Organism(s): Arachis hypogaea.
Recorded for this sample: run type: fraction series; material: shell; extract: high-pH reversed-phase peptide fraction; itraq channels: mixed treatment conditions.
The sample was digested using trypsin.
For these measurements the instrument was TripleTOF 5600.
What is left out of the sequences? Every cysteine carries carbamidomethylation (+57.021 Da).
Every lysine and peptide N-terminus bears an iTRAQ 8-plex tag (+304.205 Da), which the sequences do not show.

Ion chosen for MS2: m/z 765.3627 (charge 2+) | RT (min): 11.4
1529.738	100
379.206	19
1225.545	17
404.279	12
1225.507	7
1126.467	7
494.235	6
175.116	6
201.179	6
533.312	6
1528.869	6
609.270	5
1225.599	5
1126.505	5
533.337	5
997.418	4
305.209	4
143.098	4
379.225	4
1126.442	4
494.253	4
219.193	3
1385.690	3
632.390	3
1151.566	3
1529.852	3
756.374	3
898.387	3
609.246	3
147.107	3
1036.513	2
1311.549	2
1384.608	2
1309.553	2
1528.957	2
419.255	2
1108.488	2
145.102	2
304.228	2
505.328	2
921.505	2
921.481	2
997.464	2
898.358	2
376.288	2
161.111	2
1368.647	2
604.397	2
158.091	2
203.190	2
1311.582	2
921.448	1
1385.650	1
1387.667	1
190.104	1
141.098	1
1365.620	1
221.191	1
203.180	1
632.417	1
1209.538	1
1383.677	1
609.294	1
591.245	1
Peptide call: VEVSSDDDGFR [0.99]
Precursor error: -13.3 ppm
Bonds covered: 7 of 10
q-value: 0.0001
Annotation: y1-NH3 at 158.091, y1 at 175.116, a1 at 376.288, y3 at 379.206, b1 at 404.279, y4 at 494.235, a2 at 505.328, y5-H2O at 591.245, a3 at 604.397, y5 at 609.270, b3 at 632.390, prec-H2O(2+) at 756.374, y8 at 898.358, b6 at 921.481, y9 at 997.418, b7 at 1036.513, y10 at 1126.467, prec at 1529.738